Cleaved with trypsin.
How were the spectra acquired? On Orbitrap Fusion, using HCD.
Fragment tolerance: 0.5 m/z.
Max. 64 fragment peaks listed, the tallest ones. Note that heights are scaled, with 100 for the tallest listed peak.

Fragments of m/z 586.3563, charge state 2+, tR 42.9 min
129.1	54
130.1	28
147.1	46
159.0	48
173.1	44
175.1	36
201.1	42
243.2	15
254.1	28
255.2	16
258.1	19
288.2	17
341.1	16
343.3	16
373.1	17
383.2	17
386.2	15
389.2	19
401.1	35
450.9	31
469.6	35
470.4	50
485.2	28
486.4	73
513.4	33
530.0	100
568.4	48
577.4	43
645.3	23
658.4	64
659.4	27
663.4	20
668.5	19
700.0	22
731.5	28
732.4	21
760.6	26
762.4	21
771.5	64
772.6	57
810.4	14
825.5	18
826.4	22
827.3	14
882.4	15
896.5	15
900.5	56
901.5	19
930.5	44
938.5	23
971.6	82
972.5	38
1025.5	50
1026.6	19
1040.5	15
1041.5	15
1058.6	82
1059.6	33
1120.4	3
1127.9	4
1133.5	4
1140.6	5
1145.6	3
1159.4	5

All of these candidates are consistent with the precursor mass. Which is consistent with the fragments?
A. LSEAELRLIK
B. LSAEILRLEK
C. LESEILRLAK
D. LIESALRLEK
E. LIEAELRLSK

Candidate B.

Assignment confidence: 99%
Annotated peaks:
ion	m/z
y1+	147.1
y3+	389.2
y5+	658.4
y6+	771.5
y6++	386.2
y7+	900.5
y7++	450.9
y8+	971.6
y8++	486.4
y9+	1058.6
y9++	530.0
b2+	201.1
b4+	401.1
b8+	896.5
b9+	1025.5
b9++	513.4
y1-H2O+	129.1
y2-H2O+	258.1
y9-H2O+	1040.5
b3-H2O+	254.1
b4-H2O+	383.2
a2+	173.1
prec-H2O++	577.4
y5+ isotope	659.4
y7+ isotope	901.5
y8+ isotope	972.5
b9+ isotope	1026.6
y9+ isotope	1059.6